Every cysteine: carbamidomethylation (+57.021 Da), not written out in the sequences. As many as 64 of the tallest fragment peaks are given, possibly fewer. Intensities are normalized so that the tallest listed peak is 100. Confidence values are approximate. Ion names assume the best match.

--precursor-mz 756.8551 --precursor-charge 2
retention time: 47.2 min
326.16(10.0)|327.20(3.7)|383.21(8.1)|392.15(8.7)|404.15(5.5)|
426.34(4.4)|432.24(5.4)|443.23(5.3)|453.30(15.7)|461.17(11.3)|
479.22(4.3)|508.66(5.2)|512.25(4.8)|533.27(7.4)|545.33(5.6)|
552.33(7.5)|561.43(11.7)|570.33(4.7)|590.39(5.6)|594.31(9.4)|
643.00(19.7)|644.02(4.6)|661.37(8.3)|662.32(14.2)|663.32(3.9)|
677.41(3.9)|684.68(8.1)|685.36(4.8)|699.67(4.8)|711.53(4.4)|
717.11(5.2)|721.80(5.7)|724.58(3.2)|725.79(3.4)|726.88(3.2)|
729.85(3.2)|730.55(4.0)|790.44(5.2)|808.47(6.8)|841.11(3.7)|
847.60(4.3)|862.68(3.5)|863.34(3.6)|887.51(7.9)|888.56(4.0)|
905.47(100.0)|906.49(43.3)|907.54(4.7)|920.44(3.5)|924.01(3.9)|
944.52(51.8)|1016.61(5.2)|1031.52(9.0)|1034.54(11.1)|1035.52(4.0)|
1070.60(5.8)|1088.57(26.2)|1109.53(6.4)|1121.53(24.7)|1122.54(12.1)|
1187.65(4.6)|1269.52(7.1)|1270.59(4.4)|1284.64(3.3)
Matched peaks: 404.15 y3 +CPK, 533.27 y4 +E, 661.37 y5 +K, 808.47 y6 +F, 905.47 y7 +P, 453.30 y7^2+, 1034.54 y8 +E, 1121.53 y9 +S, 561.43 y9^2+, 1284.64 y10 +Y, 643.00 y10^2+, 392.15 b3 +(fo)-SLY, 479.22 b4 +S, 1109.53 b9, 1269.52 b10 +C, 790.44 y6-18, 887.51 y7-18, 461.17 b4-18, 590.39 b5-18, 888.56 y7-18 isotope, 906.49 y7 isotope, 1035.52 y8 isotope, 1122.54 y9 isotope, 1270.59 b10 isotope
Putative peptide: (fo)-SLYSEPFKECPK
Probability correct: 75%
Close rivals: S(fo)LYSEPFKECPK (confidence 15%)
Localization is not certain.
From protein: Microtubule-associated protein 6 (Map6, Q7TSJ2); Residues: 491-502; Precursor neutral mass: 1511.696 Da

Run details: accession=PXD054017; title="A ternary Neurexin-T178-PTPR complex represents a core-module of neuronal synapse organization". Organisms in this study: Mus musculus and Rattus norvegicus. enzyme=trypsin. The fragment scans are low resolution (about ±0.5 m/z).